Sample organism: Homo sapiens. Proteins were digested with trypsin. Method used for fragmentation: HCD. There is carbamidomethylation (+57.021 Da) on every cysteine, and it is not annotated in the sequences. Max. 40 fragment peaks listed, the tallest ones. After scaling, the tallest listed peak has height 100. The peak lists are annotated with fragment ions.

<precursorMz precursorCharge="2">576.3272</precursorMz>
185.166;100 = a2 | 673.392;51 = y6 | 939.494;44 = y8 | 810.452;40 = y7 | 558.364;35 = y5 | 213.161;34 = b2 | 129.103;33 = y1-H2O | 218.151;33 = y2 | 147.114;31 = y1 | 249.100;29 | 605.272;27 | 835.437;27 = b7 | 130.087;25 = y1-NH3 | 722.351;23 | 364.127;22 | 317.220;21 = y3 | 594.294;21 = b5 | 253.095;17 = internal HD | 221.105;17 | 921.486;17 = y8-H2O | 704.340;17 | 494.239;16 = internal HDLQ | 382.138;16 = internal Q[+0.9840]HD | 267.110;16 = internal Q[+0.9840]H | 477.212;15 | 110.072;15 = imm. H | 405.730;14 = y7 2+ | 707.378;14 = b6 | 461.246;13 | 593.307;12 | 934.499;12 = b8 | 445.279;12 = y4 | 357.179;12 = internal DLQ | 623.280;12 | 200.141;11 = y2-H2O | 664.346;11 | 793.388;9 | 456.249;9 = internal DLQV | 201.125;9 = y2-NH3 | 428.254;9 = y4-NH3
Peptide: LVQ[+0.9840]HDLQVAK
Confidence: near certain
Elemental formula: C51H86N14O16; Theoretical neutral mass: 1150.6346 Da; Precursor error: +4.5 ppm; Intensity explained: 77%; Cleavages seen: 8 of 9; Protein: Coiled-coil domain-containing protein 50 (CCDC50, Q8IVM0); Protein positions: 51-60; Protein's organism: Homo sapiens; Measured neutral mass: 1150.640 Da; Order not fixed by the main ion series: L1-V2